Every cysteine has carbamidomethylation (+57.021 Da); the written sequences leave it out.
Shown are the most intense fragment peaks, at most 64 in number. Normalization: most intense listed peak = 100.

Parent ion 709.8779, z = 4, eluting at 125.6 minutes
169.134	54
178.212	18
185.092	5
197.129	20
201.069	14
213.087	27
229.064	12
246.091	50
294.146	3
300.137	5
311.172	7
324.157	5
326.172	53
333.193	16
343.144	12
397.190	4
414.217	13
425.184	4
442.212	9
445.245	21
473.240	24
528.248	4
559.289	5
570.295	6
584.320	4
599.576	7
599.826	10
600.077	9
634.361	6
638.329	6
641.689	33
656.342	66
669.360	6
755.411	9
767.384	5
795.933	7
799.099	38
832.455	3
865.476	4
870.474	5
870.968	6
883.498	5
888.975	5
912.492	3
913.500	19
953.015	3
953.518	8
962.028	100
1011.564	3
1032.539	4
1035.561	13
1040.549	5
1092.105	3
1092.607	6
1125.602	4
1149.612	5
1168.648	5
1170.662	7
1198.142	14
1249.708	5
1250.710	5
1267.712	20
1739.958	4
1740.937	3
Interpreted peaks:
m/z 962.03: y16++
m/z 656.34: y5
m/z 169.13: int. PV-CO
m/z 326.17: int. PDL
m/z 246.09: b2
m/z 799.10: y20+++
m/z 641.69: y16+++
m/z 213.09: int. PD
m/z 473.24: int. PDLF
m/z 197.13: int. PV
m/z 913.50: y15++
m/z 333.19: y2
m/z 1198.14: y20++
m/z 1035.56: y17++
m/z 414.22: a4
m/z 229.06: b2-NH3
m/z 343.14: b3
m/z 755.41: y6
m/z 442.21: b4
m/z 953.52: y16-NH3++
m/z 311.17: int. NPV
m/z 669.36: int. PVPDLF
m/z 570.30: int. PDLFP
m/z 638.33: y5-H2O
m/z 1092.61: y18++ iso1
m/z 883.50: y7
m/z 559.29: y4
m/z 1149.61: y19++
m/z 185.09: int. PD-CO
m/z 324.16: int. PPE
m/z 425.18: b4-NH3
m/z 584.32: int. PPNFK
m/z 1032.54: b18-H2O++
m/z 953.02: y16-H2O++
m/z 1092.11: y18++
m/z 1011.56: y8
Peptide call: MNPVPDLFPPNFKSQLQKVPPEWK
Estimated confidence: very strong
PTMs: none
Elemental formula: C134H202N32O34S
Theoretical neutral mass: 2835.4782 Da
Error: +1.5 ppm
Cleavages seen: 14 of 23
Neutral mass: 2835.482 Da
Order not shown by the fragments: M1-N2, P10-L16, P21-E22, W23-K24

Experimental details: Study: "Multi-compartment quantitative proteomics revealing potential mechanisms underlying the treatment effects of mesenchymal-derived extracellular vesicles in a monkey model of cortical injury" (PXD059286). The sample material stems from Macaca mulatta. Sample conditions: material: depleted plasma; health: cortical injury of primary motor cortex; time: 14 days after injury (before second infusion). Protein digestion was performed with trypsin. Spectra from Orbitrap Fusion Lumos, fragmentation method HCD.